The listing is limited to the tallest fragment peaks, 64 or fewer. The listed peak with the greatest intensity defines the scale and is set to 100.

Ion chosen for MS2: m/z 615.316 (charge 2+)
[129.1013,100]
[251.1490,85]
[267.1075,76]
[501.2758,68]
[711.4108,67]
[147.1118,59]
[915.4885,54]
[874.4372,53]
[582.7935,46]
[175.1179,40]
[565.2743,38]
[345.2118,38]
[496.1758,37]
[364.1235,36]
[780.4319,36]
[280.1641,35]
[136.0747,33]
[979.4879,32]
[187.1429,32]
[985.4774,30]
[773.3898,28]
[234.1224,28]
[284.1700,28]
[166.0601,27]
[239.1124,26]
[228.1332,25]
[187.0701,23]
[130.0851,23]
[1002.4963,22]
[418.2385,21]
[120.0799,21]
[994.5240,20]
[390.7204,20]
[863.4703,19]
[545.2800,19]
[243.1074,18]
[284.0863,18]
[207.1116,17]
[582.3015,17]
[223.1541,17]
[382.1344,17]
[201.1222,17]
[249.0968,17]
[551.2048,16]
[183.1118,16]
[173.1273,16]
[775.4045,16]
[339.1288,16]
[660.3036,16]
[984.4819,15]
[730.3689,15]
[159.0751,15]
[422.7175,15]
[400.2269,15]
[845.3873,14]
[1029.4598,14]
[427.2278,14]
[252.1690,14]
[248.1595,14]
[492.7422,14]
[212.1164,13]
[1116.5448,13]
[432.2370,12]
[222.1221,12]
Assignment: INQTLDAW(kyn)HK
Confidence: highly likely, 90%
Lower-ranked matches: nothing close
Mods: oxidation to kynurenine on W8; Elemental formula: C54H84N16O17; Theoretical neutral mass: 1228.6200 Da; Protein match: SnoaL-like domain-containing protein (Fjoh_1338, A5FK93); Location: 24-33; Observed mass: 1228.617 Da; Order taken from the database: A7-W8
Fragment ions:
[129.1013,100] y1-18
[251.1490,85] unknown
[267.1075,76] unknown
[501.2758,68] unknown
[711.4108,67] unknown
[147.1118,59] y1
[915.4885,54] unknown
[874.4372,53] y7
[582.7935,46] unknown
[175.1179,40] unknown
[565.2743,38] unknown
[345.2118,38] unknown
[496.1758,37] unknown
[364.1235,36] unknown
[780.4319,36] unknown
[280.1641,35] unknown
[136.0747,33] unknown
[979.4879,32] unknown
[187.1429,32] unknown
[985.4774,30] y8-17
[773.3898,28] y6
[234.1224,28] unknown
[284.1700,28] y2
[166.0601,27] unknown
[239.1124,26] unknown
[228.1332,25] b2
[187.0701,23] unknown
[130.0851,23] y1-17
[1002.4963,22] y8
[418.2385,21] unknown
[120.0799,21] unknown
[994.5240,20] unknown
[390.7204,20] unknown
[863.4703,19] unknown
[545.2800,19] y4
[243.1074,18] unknown
[284.0863,18] unknown
[207.1116,17] unknown
[582.3015,17] unknown
[223.1541,17] unknown
[382.1344,17] unknown
[201.1222,17] unknown
[249.0968,17] unknown
[551.2048,16] unknown
[183.1118,16] unknown
[173.1273,16] unknown
[775.4045,16] unknown
[339.1288,16] unknown
[660.3036,16] y5
[984.4819,15] y8-18
[730.3689,15] unknown
[159.0751,15] unknown
[422.7175,15] unknown
[400.2269,15] unknown
[845.3873,14] unknown
[1029.4598,14] unknown
[427.2278,14] unknown
[252.1690,14] unknown
[248.1595,14] unknown
[492.7422,14] y8-18(2+)
[212.1164,13] unknown
[1116.5448,13] y9
[432.2370,12] unknown
[222.1221,12] unknown

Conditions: The sample was prepared from Flavobacterium johnsoniae UW101. Conditions of this sample: strain: UW101; material: soluble fraction; extract: SDS-PAGE gel bands, trypsin digest. Proteins were cut into peptides with trypsin. The instrument was Orbitrap Fusion Lumos.